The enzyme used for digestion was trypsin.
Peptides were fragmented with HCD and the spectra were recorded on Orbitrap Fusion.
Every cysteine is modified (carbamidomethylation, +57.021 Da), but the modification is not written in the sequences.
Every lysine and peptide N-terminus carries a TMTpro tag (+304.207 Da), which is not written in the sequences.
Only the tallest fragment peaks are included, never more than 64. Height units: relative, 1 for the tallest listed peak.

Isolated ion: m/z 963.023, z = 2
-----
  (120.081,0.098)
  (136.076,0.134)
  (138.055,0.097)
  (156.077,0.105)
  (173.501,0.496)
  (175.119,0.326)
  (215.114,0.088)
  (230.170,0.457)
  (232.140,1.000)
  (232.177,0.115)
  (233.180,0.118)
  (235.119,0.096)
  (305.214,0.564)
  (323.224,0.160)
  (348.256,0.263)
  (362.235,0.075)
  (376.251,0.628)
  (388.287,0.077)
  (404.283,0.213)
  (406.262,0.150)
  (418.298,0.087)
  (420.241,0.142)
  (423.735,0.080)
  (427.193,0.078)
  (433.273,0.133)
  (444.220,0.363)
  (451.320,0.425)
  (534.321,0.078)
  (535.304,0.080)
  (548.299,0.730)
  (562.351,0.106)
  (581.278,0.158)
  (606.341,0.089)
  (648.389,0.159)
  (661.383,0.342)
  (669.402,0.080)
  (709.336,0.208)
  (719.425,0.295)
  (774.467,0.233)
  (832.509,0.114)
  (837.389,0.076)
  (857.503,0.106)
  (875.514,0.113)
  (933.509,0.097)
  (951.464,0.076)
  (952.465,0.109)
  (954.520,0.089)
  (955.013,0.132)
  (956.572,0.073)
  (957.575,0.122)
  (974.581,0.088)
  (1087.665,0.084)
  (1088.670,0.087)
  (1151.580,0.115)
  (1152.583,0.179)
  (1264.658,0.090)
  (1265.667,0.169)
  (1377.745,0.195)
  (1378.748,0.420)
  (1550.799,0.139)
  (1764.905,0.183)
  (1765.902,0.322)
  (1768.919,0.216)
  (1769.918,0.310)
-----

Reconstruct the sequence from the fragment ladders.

The uncharged mass of the precursor at m/z 963.023 (2+) is 1924.031 Da.

For the y series, read from the C-terminus and start from water plus a proton (19.018):
y1 175.119: +156.101 = R
y2 232.140: +57.021 = G
y4 444.220: +212.080 = tentatively D + P, order unknown
y5 581.278: +137.058 = H
y6 709.336: +128.058 = Q
y8 951.464: +242.128 = tentatively E + L/I, order unknown
y10 1151.580: +200.116 = tentatively L/I + S, or T + V, order unknown
y11 1264.658: +113.078 = L/I
y12 1377.745: +113.087 = L/I
From the last y ion up to MH+: 547.29 = tentatively D + Q, or E + N, or G + W, after taking off the terminal +304.21, order unknown

b fragments, read from the N-terminus, starting with one proton (1.007):
b1 376.251: +375.244 = A with the terminal +304.21
b2 433.273: +57.022 = G
b3 548.299: +115.026 = D
b4 661.383: +113.084 = L/I
b5 774.467: +113.084 = L/I
b6 875.514: +101.047 = T
b7 974.581: +99.067 = V
b8 1087.665: +113.084 = L/I

Joining the ladders at b 1087.665 and y 709.336: 129.05 = E

The steps fix AGDLLTVLEQH{212.080}GR, where a mass stands for residues that they leave open. Leu and Ile weigh the same, so both are written L.

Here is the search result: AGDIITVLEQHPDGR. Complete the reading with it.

212.080: PD, 212.080 by calculation
Its calculated mass is 1924.034 Da, and the precursor gives 1924.031.

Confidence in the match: 99%
Peaks accounted for: {"175.119": "y1", "232.140": "y2", "444.220": "y4", "581.278": "y5", "709.336": "y6", "951.464": "y8", "1151.580": "y10", "1264.658": "y11", "1377.745": "y12", "376.251": "b1", "433.273": "b2", "548.299": "b3", "661.383": "b4", "774.467": "b5", "875.514": "b6", "974.581": "b7", "1087.665": "b8", "215.114": "y2-NH3", "427.193": "y4-NH3", "857.503": "b6-H2O", "956.572": "b7-H2O", "348.256": "a1", "235.119": "int(HP)", "305.214": "cleaved tag", "1088.670": "b8 iso1"}